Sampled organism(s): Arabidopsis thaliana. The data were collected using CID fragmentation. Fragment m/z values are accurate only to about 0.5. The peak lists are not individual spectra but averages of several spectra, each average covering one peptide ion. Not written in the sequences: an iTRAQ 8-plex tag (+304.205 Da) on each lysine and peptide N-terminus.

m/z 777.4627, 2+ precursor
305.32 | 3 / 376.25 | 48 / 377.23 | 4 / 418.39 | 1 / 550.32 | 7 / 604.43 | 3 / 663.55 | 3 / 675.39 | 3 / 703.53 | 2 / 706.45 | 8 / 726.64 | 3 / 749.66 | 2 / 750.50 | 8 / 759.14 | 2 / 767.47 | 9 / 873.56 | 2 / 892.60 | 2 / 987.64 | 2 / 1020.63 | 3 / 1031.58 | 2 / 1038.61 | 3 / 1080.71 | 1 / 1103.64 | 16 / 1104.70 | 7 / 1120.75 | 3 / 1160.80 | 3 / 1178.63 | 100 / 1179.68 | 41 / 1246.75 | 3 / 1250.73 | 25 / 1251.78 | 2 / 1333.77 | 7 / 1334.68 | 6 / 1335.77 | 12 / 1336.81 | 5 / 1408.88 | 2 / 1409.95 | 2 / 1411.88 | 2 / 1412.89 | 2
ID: APMAESLVK
Estimated confidence: 99%
Formula: C55[13C]14H120N16[15N]2O19S; Theoretical neutral mass: 1552.9108 Da; Bonds covered: 7 of 8; Protein match: NADP-dependent glyceraldehyde-3-phosphate dehydrogenase (ALDH11A3, Q1WIQ6); Order not fixed by the main ion series: P2-M3
Peaks accounted for:
ion	m/z
y2	550.32
y3	663.55
y4	750.50
y8	1178.63
b1	376.25
b3	604.43
b4	675.39
b8	1103.64
y8-H2O	1160.80
b6-H2O	873.56
b1 isotope	377.23
b8 isotope	1104.70
y8 isotope	1179.68